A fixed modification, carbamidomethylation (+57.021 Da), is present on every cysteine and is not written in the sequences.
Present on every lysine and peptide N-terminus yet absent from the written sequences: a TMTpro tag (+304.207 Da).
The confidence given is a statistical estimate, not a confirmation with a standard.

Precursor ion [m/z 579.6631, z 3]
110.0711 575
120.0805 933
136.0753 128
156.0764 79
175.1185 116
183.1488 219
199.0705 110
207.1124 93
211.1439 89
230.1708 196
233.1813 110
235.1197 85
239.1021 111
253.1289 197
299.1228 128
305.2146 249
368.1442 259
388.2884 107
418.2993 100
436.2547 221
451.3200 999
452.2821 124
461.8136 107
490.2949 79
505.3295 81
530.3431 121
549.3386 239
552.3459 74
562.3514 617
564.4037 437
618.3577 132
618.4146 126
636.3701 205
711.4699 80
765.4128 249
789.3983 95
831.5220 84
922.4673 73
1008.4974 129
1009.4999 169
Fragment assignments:
451.32	y1
120.08	F immonium
564.40	y2
765.41	b4
305.21	cleaved tag
549.34	b2
436.25	b1
636.37	b3
618.36	b3-H2O
1008.50	b7-H2O
711.47	y3
Suggested sequence: MLSESSSFLK
Probability correct: 0.99
Other possibilities: none found
Intensity explained: 47% | Cleavages seen: 7 of 9 | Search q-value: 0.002 | Species: Homo sapiens

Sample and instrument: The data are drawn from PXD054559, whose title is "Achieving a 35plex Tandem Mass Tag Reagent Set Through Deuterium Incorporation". organism=Homo sapiens. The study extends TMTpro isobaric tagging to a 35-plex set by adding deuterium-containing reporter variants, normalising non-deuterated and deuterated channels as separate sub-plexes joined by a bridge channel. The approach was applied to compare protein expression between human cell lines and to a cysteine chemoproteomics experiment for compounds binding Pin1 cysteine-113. Sample details: material: cells. Proteins were subjected to digestion with trypsin. Fragment ions were generated by HCD.